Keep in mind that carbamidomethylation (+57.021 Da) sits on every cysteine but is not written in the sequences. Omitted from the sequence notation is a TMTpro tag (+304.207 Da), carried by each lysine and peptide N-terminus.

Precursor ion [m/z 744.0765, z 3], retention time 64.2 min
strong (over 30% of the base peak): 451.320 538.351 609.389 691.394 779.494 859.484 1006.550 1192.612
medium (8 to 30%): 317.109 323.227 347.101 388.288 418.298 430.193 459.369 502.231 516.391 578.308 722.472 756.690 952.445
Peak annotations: 691.394 is b4+, 609.389 is y3+, 859.484 is b6+, 538.351 is y2+, 779.494 is y5+, 1192.612 is b9+, 451.320 is y1+, 1006.550 is b7+, 578.308 is b3+, 722.472 is y4+, 347.101 is int(GEC), 502.231 is int(PAFGE)
Top candidate: TGDLPAFGECVGIASK (confidence 99%)
Modifications: only the fixed ones; Molecular formula: C86[13C]14H162N20[15N]4O30S; Theoretical neutral mass: 2229.1960 Da; Precursor mass error: +5.2 ppm; Cleavages seen: 10 of 15; Source protein: Talin-2 (TLN2, Q9Y4G6)

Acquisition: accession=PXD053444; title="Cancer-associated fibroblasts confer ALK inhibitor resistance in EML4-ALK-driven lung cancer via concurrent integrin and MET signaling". The sample was obtained from Homo sapiens. Sample details: run type: fraction series; extract: whole proteome (no phospho-enrichment); tmt channels: vehicle (DMSO) or ALK inhibitor (AL1), monoculture or coculture with fibroblasts, 4 replicates each; fraction: 16. Proteolytic enzyme: trypsin. MS used: Q Exactive.